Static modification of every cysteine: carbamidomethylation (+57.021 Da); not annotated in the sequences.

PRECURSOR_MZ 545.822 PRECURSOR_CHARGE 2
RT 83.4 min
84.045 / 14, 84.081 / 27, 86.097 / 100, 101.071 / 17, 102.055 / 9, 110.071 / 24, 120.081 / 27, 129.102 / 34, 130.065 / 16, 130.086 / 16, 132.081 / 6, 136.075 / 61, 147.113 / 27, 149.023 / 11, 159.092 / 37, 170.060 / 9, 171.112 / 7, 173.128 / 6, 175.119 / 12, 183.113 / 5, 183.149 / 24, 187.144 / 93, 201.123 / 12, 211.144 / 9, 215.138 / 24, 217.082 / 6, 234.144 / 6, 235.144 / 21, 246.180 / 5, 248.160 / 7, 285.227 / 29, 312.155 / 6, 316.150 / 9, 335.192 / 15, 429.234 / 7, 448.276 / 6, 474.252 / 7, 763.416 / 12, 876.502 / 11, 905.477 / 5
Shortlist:
1. TIISEVITSK [99%]
Theoretical neutral mass: 1089.6281 Da | Explained intensity: 53% | Bonds covered: 6 of 9 | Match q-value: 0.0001 | Species: Schistosoma mansoni | Neutral mass: 1089.629 Da | Order not shown by the fragments: T1-I2, S4-V6
Labelled peaks: Imm-E-H2O (84.045); Imm-K-NH3 (84.081); Imm-L/I (86.097); Imm-E (102.055); y1-H2O (129.102); y1-NH3 (130.086); y1 (147.113); a2 (187.144); b2 (215.138); y2 (234.144); internal SEV (316.150); y3 (335.192); internal ISEV (429.234); y4 (448.276); y7 (763.416); y8 (876.502)

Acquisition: The sample was prepared from Schistosoma mansoni. Sample conditions: material: male head; time: adult, 45 days after mouse infection; sex: male. The digest was prepared with trypsin.